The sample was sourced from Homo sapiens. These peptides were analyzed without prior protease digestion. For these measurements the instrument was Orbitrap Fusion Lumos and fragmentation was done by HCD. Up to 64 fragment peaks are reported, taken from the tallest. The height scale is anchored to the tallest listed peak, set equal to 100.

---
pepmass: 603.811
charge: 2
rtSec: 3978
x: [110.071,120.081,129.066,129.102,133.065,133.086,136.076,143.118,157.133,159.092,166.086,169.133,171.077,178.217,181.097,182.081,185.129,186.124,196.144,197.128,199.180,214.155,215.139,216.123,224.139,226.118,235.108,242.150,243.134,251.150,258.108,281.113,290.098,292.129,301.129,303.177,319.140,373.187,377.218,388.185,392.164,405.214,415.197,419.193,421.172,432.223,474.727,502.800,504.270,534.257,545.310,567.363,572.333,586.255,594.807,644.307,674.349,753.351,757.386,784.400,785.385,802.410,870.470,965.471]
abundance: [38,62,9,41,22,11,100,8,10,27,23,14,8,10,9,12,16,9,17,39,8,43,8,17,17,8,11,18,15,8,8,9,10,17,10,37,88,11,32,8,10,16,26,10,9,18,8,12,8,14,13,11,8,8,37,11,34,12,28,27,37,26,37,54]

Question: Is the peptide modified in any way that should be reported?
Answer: No.

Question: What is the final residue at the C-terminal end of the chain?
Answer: Y (tyrosine).

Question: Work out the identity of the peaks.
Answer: {"182.081": "y1", "319.140": "y2", "432.223": "y3", "545.310": "y4", "674.349": "y5", "802.410": "y6", "965.471": "y7", "242.150": "b2", "405.214": "b3", "301.129": "y2-H2O", "784.400": "y6-H2O", "785.385": "y6-NH3", "474.727": "y7-NH3^2", "224.139": "b2-H2O", "388.185": "b3-NH3", "644.307": "b5-H2O", "757.386": "b6-H2O", "870.470": "b7-H2O", "504.270": "b8-H2O^2", "214.155": "a2", "377.218": "a3", "594.807": "parent-H2O^2", "215.139": "internal EI-CO", "243.134": "internal EI", "251.150": "internal IH", "258.108": "internal QE", "292.129": "internal YQ", "421.172": "internal YQE", "534.257": "internal LYQE", "110.071": "immonium H", "136.076": "immonium Y"}

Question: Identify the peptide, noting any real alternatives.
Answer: QLYQEIIHY, secure

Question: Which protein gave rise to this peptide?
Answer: Dedicator of cytokinesis protein 1 (DOCK1, Q14185), residues 1275 to 1283.